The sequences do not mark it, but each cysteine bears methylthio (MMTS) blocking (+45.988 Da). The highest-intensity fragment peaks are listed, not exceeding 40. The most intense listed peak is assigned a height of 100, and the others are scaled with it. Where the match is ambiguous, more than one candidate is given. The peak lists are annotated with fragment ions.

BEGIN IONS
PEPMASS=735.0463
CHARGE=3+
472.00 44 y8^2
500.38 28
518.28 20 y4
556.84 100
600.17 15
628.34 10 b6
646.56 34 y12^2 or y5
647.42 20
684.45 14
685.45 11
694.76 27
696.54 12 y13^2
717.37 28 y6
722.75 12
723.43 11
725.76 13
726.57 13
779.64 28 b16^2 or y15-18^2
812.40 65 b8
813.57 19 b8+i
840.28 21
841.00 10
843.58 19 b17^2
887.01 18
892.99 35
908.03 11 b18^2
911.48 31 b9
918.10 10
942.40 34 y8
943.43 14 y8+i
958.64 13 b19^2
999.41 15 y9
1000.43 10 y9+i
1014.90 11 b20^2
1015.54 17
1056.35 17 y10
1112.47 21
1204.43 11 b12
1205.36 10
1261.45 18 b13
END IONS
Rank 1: KLASEVIAVSCGGPQAQETLR
Confidence: almost certain
Modified residues: only the fixed ones | Molecular formula: C92H159N27O31S2 | Intensity explained: 53% | Bond coverage: 11 of 20 | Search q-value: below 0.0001 | Protein match: Electron transfer flavoprotein subunit beta (BEMITA_LOCUS3692, A0A9P0EYD9) | Organism: Bemisia tabaci | Precursor neutral mass: 2202.117 Da | Order taken from the database: K1-V6, I7-A8, S10-C11, P14-Q15, A16-Q17

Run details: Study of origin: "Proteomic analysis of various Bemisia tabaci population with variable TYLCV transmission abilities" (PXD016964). Source organism: Bemisia tabaci. The sample: material: whole adult insects; medium: cotton seedlings. Digestion protease: trypsin. Acquisition instrument: LTQ Orbitrap Velos. Expect fragment mass errors of up to 0.5 m/z.